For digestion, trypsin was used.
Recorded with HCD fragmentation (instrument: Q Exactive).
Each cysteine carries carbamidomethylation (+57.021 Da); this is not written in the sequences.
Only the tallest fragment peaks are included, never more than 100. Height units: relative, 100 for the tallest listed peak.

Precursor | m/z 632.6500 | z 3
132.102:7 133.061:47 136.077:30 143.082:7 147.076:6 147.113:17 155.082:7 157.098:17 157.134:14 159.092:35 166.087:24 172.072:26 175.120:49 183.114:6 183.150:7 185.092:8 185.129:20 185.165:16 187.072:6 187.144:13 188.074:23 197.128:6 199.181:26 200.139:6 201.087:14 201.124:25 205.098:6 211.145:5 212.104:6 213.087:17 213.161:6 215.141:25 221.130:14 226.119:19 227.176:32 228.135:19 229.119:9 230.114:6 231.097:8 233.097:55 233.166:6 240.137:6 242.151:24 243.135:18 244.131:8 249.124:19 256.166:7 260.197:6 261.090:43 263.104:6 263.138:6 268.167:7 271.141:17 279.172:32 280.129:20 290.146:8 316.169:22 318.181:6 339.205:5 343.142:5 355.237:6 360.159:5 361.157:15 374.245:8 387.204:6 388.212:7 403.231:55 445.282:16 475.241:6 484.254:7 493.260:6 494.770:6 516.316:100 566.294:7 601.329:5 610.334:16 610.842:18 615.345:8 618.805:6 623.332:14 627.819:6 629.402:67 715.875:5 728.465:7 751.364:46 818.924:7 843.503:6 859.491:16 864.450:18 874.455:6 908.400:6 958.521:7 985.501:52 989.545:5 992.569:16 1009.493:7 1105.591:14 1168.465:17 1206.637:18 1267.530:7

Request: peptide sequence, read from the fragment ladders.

A neutral mass of 1894.928 Da follows from the precursor at m/z 632.6500 with charge 3+.

Here is the y series, read from the C-terminus and starting from water plus a proton (19.018):
y1 175.120: +156.102 = R
y2 290.146: +115.026 = D
y3 403.231: +113.085 = L/I
y4 516.316: +113.085 = L/I
y5 629.402: +113.086 = L/I
y6 728.465: +99.063 = V
y7 843.503: +115.038 = D
y8 958.521: +115.018 = D
y9 1105.591: +147.070 = F
y10 1206.637: +101.046 = T
Subtract the last y ion from the whole peptide (MH+): 689.30 = an unassigned stretch

Here is the b series, read from the N-terminus and starting from a proton (1.007):
b2 261.090: +260.083 = a mass that would fit E + M
b 1168.465: +907.375 = an unassigned stretch
b 1267.530: +99.065 = V

Joining the ladders at b 261.090 and y 1206.637: 429.22 = an unassigned stretch

Putting the steps together: <gap 260.083><gap 429.22>TFDDVLLLDR. This is not a full sequence. L = Leu or Ile.

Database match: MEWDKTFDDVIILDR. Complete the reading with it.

260.083 Da is ME, whose residues add up to 260.083.
429.22 Da is WDK, whose residues add up to 429.201.
Its calculated mass is 1894.913 Da, and the precursor gives 1894.928.

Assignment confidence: high, 99%
Explained peaks:
516.316: y4
629.402: y5
403.231: y3
233.097: a2
175.120: y1
261.090: b2
159.092: imm W
1206.637: y10
1168.465: b9
1105.591: y9
290.146: y2
958.521: y8
1267.530: b10
728.465: y6
843.503: y7